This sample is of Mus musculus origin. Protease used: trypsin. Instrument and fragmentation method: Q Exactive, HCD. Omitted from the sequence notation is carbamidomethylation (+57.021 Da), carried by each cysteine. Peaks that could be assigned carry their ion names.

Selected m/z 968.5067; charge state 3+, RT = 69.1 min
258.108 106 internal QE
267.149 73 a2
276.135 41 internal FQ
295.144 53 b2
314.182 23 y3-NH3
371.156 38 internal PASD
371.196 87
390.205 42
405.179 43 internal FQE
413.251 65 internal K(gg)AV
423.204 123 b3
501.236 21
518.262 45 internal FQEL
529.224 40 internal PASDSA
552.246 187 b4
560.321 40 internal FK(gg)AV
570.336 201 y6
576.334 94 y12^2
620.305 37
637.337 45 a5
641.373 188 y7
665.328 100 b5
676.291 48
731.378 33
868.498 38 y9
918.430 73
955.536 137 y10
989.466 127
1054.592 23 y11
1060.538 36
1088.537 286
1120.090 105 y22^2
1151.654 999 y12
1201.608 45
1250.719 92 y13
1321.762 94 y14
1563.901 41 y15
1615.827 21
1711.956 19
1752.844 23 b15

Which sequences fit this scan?
FFQELPASDSAFK(gg)AVPVSNIAPAAVGR - high, 99%

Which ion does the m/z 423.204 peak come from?
The ion observed at m/z 423.204 is b3. It represents the first 3 residues (FFQ), charge 1+.

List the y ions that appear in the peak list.
y6, y7, y9, y10, y11, y12, y13, y14, y15 and y22.

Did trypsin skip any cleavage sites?
Zero.